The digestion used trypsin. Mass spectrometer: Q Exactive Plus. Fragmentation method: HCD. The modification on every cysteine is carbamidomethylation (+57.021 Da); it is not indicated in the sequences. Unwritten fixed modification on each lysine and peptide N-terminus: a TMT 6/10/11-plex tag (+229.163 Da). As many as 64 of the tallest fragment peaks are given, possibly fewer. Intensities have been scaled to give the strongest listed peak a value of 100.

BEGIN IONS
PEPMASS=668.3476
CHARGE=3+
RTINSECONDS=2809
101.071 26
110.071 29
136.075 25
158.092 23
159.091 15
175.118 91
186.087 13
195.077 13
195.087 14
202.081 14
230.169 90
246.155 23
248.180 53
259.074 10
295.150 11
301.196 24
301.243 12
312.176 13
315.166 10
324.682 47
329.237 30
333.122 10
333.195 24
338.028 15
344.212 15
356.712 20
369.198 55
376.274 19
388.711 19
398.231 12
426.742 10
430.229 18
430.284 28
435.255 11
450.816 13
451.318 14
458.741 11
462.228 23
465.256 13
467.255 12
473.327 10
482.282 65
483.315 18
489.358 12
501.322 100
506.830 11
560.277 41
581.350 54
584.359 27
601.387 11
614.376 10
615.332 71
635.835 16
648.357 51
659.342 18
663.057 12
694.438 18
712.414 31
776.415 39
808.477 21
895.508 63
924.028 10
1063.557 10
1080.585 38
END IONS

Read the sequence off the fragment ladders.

The precursor, m/z 668.3476 with charge state 3+, has neutral mass 2002.021 Da.

For the y series, read from the C-terminus and start from water plus a proton (19.018):
y1 175.118: +156.100 = R
y2 312.176: +137.058 = H
y3 369.198: +57.022 = G
y4 482.282: +113.084 = L/I
y5 581.350: +99.068 = V
y6 694.438: +113.088 = L/I
y7 808.477: +114.039 = N
y8 895.508: +87.031 = S
y10 1080.585: +185.077 = a gap, perhaps A + N, or G + Q
MH+ minus the last y ion: 922.44 = a gap (residues unknown)

Reading the b ions from the N-terminus, with a proton (1.007) as the start:
b1 329.237: +328.230 = V with the terminal +229.16
b2 430.284: +101.047 = T
b3 501.322: +71.038 = A
b4 648.357: +147.035 = M(+15.99)
b5 776.415: +128.058 = Q

The complement of y 1080.585 lies 147.04 from b 776.415: M(+15.99)

These singly charged ions give only part of the sequence: VTAM(+15.99)QM(+15.99)[185.077 Da]SNLVLGHR. L = Leu or Ile.

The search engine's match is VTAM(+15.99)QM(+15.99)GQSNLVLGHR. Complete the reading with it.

185.077 = GQ (calculated 185.080)
The peptide's calculated mass is 2002.029 Da.

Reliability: confident
Peak identities:
- y1, 175.118
- y2, 312.176
- y3, 369.198
- y4, 482.282
- y5, 581.350
- y6, 694.438
- y7, 808.477
- y8, 895.508
- y10, 1080.585
- b1, 329.237
- b2, 430.284
- b3, 501.322
- b4, 648.357
- b5, 776.415
- y1-NH3, 158.092
- y2-NH3, 295.150
- y4-NH3, 465.256
- y10-NH3, 1063.557
- b3-H2O, 483.315
- b4-CH4SO, 584.359
- b5-CH4SO, 712.414
- a1, 301.243
- a3, 473.327
- int(GQ), 186.087
- int(GH), 195.087
- int(SN), 202.081
- int(SNL), 315.166
- int(QM(+15.99)G), 333.122
- immonium Q, 101.071
- immonium H, 110.071
- cleaved tag, 230.169